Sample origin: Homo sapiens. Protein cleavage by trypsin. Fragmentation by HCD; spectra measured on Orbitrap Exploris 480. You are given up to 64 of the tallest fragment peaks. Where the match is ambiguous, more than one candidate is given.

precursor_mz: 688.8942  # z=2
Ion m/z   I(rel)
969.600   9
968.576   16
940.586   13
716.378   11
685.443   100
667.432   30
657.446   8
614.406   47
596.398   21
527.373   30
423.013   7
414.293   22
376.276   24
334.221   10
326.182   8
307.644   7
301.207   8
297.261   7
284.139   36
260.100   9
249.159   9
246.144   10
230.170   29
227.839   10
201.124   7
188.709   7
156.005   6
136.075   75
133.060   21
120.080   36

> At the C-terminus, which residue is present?
Asparagine (N)

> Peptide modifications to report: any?
Yes, the following: a TMT 6/10/11-plex tag on the N-terminus.

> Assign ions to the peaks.
* 133.060 = y1
* 246.144 = y2
* 301.207 = b1
* 414.293 = b2
* 527.373 = b3
* 614.406 = b4
* 685.443 = b5
* 968.576 = b7
* 596.398 = b4-18
* 667.432 = b5-18
* 657.446 = a5
* 940.586 = a7
* 201.124 = internal LS
* 284.139 = internal PW
* 136.075 = immonium Y
* 230.170 = cleaved tag

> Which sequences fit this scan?
(tmt)-ALLSAPWYLN 99%

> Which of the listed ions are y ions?
y1 and y2.

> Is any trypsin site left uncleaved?
Zero missed sites.

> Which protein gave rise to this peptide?
Beta-hexosaminidase subunit alpha (HEXA, P06865), residues 414 to 423.